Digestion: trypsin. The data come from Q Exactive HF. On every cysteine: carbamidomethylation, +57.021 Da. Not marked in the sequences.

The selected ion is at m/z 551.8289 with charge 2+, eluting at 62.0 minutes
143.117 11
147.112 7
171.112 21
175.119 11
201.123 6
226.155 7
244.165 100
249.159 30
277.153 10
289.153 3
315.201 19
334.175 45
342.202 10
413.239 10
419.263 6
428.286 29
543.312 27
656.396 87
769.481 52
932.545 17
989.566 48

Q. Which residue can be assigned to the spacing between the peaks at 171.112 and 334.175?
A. Difference 163.063, in line with tyrosine (Y) (residue mass 163.063).

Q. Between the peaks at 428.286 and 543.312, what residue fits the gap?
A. Spacing 115.026 -> aspartate (D), residue mass 115.027.

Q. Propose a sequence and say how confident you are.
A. LGYLLDIAPK
Confidence: 0.99
Also possible: -

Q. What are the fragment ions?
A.
143.12,a2
147.11,y1
171.11,b2
226.16,y2-H2O
244.17,y2
249.16,int(YL-CO)
277.15,int(YL)
315.20,y3
334.18,b3
342.20,int(LLD)
413.24,int(LDIA)
428.29,y4
543.31,y5
656.40,y6
769.48,y7
932.55,y8
989.57,y9